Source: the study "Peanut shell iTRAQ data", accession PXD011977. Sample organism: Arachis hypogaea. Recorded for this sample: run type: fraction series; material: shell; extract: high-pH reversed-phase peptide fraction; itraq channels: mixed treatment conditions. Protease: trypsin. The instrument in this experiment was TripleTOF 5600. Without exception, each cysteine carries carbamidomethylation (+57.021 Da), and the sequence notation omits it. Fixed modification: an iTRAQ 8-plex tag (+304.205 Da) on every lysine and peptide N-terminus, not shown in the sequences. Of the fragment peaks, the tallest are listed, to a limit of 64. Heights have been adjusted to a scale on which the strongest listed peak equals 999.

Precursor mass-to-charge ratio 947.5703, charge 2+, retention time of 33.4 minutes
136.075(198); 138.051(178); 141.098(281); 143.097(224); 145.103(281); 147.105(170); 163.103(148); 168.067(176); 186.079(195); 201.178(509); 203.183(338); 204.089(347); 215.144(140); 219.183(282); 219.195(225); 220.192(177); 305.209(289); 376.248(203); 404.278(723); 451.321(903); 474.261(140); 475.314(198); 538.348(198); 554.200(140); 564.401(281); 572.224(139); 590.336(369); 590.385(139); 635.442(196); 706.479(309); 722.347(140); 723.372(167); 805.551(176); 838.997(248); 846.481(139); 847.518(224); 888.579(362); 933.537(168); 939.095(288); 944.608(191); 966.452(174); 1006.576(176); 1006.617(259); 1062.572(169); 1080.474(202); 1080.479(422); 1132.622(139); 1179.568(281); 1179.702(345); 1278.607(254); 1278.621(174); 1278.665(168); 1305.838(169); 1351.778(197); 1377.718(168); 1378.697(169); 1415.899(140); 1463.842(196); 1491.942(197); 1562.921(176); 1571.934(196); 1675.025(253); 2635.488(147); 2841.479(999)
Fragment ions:
- 305.209: intact tag
- 404.278: b(1)
- 451.321: y(1)
- 475.314: b(2)
- 564.401: y(2)
- 590.336: b(3)
- 635.442: y(3)
- 888.579: y(6)
- 939.095: precursor-NH3^2
- 1006.617: b(6)
Candidates:
1. VADFLRPGVALK (0.99)
Error: -21.1 ppm
Cleavages seen: 7 of 11
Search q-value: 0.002
Protein match: HP domain-containing protein (Ahy_A03g015563, A0A445E0T2)
Protein positions: 579-590
Organism: Arachis hypogaea
Neutral mass: 1893.126 Da